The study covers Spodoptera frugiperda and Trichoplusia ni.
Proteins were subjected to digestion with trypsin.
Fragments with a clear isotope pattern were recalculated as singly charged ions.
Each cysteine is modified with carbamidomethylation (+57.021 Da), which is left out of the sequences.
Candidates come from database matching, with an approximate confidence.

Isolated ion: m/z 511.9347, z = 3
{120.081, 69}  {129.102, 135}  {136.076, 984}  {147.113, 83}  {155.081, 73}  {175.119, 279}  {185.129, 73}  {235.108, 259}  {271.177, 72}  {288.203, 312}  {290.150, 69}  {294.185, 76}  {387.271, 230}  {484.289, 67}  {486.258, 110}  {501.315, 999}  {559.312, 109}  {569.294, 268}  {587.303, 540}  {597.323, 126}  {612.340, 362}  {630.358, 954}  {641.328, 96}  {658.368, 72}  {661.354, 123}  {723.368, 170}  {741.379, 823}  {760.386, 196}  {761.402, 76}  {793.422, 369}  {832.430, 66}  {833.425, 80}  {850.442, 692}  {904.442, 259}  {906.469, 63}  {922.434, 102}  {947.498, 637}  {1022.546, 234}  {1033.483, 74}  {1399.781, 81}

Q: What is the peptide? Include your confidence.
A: KIDETPGYENVIR
Confidence in the match: 99%

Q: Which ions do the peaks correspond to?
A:
m/z 136.076: imm(Y)
m/z 155.081: int. PG
m/z 175.119: y(1)
m/z 271.177: y(2)-17
m/z 288.203: y(2)
m/z 387.271: y(3)
m/z 484.289: y(4)-17
m/z 486.258: b(4)
m/z 501.315: y(4)
m/z 559.312: a(5)
m/z 569.294: b(5)-18
m/z 587.303: b(5)
m/z 630.358: y(5)
m/z 723.368: b(7)-18
m/z 741.379: b(7)
m/z 793.422: y(6)
m/z 832.430: y(7)-18
m/z 850.442: y(7)
m/z 904.442: b(8)
m/z 947.498: y(8)
m/z 1033.483: b(9)

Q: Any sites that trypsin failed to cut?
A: missed=1; after K1.

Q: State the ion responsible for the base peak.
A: The peak at m/z 501.315 comes from y(4), that is, the last 4 residues (NVIR), charge 1+.

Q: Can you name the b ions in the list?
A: b4, b5, b7, b8 and b9.